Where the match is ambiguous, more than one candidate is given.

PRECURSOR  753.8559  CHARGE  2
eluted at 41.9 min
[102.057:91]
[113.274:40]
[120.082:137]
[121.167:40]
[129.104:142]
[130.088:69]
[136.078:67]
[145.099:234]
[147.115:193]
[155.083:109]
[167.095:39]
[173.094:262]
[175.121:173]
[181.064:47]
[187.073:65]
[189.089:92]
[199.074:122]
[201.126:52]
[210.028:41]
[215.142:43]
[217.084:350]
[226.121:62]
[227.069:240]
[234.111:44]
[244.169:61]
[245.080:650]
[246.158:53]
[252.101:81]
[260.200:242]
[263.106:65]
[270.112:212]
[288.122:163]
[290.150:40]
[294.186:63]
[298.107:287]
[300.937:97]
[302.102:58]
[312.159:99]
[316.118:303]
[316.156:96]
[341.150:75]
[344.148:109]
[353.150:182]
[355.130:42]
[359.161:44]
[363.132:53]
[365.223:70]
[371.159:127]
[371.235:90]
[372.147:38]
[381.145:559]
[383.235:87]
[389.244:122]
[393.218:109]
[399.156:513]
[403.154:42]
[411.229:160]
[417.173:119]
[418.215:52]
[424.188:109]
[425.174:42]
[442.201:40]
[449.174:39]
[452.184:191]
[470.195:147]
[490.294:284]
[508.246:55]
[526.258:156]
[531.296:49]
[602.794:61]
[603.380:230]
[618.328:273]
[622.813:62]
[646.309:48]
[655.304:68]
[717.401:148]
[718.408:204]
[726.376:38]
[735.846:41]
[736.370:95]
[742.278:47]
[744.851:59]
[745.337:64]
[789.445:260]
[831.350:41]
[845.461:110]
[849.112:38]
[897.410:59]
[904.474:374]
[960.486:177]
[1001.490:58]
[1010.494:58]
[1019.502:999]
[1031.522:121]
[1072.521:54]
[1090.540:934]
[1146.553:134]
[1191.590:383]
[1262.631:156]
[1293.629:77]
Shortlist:
- EDATADDADLTELK | very high
Modified residues: none
Precursor error: +15.9 ppm
Cleavages seen: 12 of 13
From protein: Chaperone protein DnaK (dnaK, A0AB35FWL2)
Protein positions: 548-561
Taxon: Leuconostoc gelidum
Ion assignments: 102.06 -> a1; 129.10 -> y1-H2O; 130.09 -> y1-NH3; 145.10 -> internal-AT-CO; 147.12 -> y1; 155.08 -> internal-AT-H2O; 173.09 -> internal-AT; 187.07 -> internal-DA; 215.14 -> internal-LT; 217.08 -> a2; 227.07 -> b2-H2O; 245.08 -> b2; 260.20 -> y2; 288.12 -> a3; 298.11 -> b3-H2O; 302.10 -> internal-ADD; 316.12 -> b3; 359.16 -> internal-DATA; 371.24 -> y3-H2O; 389.24 -> y3; 399.16 -> b4-H2O; 403.15 -> internal-TADD; 470.20 -> b5-H2O; 490.29 -> y4; 603.38 -> y5; 622.81 -> y12-H2O++; 718.41 -> y6; 744.85 -> precursor-H2O++; 745.34 -> precursor-NH3++; 789.45 -> y7; 904.47 -> y8; 1001.49 -> y9-H2O; 1019.50 -> y9; 1072.52 -> y10-H2O; 1090.54 -> y10; 1191.59 -> y11; 1262.63 -> y12

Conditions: The proteins were cleaved with trypsin. Which instrument and fragmentation? Q Exactive HF-X and HCD.